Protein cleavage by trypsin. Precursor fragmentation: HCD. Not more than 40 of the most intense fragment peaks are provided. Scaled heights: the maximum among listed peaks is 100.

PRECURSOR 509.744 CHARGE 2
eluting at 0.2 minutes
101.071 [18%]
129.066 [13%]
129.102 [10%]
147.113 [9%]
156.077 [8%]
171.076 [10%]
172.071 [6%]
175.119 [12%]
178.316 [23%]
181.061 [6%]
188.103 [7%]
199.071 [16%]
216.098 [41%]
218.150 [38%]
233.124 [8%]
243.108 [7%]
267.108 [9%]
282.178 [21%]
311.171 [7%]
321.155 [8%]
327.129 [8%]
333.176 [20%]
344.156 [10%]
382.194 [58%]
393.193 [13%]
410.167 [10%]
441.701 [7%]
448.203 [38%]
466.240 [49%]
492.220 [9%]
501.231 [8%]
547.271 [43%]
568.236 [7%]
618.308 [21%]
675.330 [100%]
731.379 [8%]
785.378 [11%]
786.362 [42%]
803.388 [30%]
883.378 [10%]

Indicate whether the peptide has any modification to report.
None to report.

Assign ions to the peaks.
{"101.071": "imm. Q", "129.066": "internal GA", "129.102": "y1-H2O", "147.113": "y1", "188.103": "a2", "199.071": "b2-NH3", "216.098": "b2", "218.150": "y2", "243.108": "internal NQ", "327.129": "b3-NH3", "333.176": "y3", "344.156": "b3", "393.193": "y8-H2O^2", "448.203": "y4", "501.231": "precursor-NH3^2", "547.271": "y5", "618.308": "y6", "675.330": "y7", "785.378": "y8-H2O", "786.362": "y8-NH3", "803.388": "y8"}

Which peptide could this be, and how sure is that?
TNQGAVDDAK, probability 0.99

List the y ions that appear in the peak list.
y1, y2, y3, y4, y5, y6, y7 and y8.

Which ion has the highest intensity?
The peak at m/z 675.330 is assigned to y7, which represents the last 7 residues (GAVDDAK), charge 1+.